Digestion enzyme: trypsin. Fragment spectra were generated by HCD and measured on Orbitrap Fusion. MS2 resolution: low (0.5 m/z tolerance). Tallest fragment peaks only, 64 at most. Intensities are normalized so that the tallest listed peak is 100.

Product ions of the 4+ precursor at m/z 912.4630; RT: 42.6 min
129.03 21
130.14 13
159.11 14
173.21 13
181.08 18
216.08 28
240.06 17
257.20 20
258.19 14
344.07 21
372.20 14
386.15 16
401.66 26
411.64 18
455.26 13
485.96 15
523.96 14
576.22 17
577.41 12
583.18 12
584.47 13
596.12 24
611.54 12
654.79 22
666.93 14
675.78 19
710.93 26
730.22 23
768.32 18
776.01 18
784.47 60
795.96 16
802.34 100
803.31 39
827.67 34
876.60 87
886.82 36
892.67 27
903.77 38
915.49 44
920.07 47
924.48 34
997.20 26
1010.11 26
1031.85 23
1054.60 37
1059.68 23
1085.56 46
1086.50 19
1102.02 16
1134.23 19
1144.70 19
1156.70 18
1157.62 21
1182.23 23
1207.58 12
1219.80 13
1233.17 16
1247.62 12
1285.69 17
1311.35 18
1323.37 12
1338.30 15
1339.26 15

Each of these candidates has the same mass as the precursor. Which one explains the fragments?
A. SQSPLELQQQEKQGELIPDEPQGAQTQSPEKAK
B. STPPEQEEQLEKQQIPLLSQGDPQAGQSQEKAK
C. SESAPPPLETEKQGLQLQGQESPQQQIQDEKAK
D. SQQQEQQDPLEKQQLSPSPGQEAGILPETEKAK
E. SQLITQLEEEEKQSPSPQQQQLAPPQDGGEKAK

Select D (SQQQEQQDPLEKQQLSPSPGQEAGILPETEKAK). Counting the matched b and y ions gives 4 for A, 5 for B, 6 for C, 26 for D and 7 for E.

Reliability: 99%
Peak assignments: 129.03 (y1-H2O), 216.08 (b2), 344.07 (b3), 401.66 (y7²⁺), 576.22 (y5), 583.18 (b5-H2O), 784.47 (b13²⁺ or y15²⁺), 802.34 (y7), 803.31 (y7 isotope), 827.67 (y16²⁺), 876.60 (y17²⁺), 892.67 (y25³⁺), 915.49 (y8), 920.07 (y18²⁺), 997.20 (b17²⁺), 1085.56 (y10), 1086.50 (y10 isotope), 1102.02 (y30³⁺), 1144.70 (y31³⁺), 1156.70 (y11), 1233.17 (y23²⁺), 1285.69 (y12), 1338.30 (y25²⁺)